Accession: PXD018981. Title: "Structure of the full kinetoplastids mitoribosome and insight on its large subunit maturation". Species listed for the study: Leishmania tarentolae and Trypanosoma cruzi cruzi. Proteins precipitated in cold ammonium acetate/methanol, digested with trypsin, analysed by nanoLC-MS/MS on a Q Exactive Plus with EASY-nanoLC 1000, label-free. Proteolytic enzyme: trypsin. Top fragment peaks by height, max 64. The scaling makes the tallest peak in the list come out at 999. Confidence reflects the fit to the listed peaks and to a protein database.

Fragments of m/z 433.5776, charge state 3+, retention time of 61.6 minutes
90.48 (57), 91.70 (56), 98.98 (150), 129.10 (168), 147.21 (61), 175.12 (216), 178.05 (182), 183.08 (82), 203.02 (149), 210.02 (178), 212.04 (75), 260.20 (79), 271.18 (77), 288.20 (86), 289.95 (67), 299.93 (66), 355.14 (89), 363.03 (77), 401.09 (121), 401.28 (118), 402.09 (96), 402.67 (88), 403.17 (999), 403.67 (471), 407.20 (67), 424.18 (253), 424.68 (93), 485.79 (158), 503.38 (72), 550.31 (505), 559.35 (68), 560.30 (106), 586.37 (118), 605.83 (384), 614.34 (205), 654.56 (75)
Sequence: AQEREVGQLLR, 99%
PTMs: none
Bond coverage: 7 of 10
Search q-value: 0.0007
Fragment matches: {"y1": 175.12, "y2": 288.20, "y3": 401.28, "y5": 586.37, "y8^2+": 485.79, "y9^2+": 550.31, "y10^2+": 614.34, "y2-17": 271.18, "y10-17^2+": 605.83, "b2-17": 183.08}